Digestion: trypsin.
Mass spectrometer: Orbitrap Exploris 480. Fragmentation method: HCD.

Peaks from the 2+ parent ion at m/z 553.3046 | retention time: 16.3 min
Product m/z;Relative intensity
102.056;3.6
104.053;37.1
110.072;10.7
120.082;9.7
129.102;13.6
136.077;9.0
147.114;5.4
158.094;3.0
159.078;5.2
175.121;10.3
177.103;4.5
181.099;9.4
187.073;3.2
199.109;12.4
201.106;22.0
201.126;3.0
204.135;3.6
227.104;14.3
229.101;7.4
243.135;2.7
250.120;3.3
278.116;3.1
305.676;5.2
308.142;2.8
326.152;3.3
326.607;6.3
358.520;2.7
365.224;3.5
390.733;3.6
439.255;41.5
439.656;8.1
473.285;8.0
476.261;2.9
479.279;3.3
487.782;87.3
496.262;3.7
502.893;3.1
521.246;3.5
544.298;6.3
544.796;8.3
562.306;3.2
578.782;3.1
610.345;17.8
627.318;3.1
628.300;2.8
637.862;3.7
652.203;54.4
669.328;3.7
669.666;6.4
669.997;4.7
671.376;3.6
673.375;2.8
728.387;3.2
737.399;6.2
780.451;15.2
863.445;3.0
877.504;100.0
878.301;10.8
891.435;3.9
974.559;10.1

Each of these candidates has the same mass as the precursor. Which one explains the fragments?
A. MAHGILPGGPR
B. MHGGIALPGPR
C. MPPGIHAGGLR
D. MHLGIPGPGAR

Answer: C
Totals of matched b and y ions: 3 for A, 4 for B, 13 for C and 3 for D.

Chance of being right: 0.99
Peak annotations: imm(M) = 104.053, imm(H) = 110.072, y1-NH3 = 158.094, y1 = 175.121, a2 = 201.106, b2 = 229.101, y6++ = 305.676, b3-H2O = 308.142, b3 = 326.152, y8++ = 390.733, y9++ = 439.255, y5 = 473.285, internal PGIHA = 476.261, y10++ = 487.782, b5 = 496.262, precursor-H2O++ = 544.298, precursor-H2O++ 13C = 544.796, y6 = 610.345, y8 = 780.451, y9 = 877.504, y10 = 974.559